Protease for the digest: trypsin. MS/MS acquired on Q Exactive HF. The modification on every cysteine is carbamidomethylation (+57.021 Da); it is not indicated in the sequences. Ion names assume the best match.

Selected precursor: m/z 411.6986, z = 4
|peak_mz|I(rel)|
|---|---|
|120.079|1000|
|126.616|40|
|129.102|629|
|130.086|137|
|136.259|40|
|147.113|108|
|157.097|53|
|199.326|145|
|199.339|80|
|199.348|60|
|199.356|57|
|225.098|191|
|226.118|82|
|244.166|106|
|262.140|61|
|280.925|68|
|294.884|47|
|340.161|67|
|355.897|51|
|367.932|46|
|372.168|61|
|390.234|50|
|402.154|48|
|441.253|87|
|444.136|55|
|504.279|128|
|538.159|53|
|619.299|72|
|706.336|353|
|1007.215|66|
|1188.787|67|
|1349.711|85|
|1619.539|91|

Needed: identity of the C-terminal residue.
It is lysine (K).

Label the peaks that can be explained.
147.113 -> y1 +K | 262.140 -> y2 +D | 390.234 -> y3 +K | 504.279 -> y4 +N | 619.299 -> y5 +D | 706.336 -> y6 +S | 372.168 -> b3 +FSH | 129.102 -> y1-H2O | 130.086 -> y1-NH3 | 157.097 -> int. GV | 225.098 -> int. SH | 340.161 -> int. PNQ | 120.079 -> F immonium

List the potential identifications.
  FSHPNQAGVSDNKDK (0.99)

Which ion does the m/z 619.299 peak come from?
That peak, m/z 619.299, is y5: the last 5 residues (DNKDK), charge 1+.

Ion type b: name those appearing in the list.
b3.

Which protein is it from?
BAT2_N domain-containing protein (A0A5K4FG55), residues 982 to 996; number of other genes with the same peptide: 1.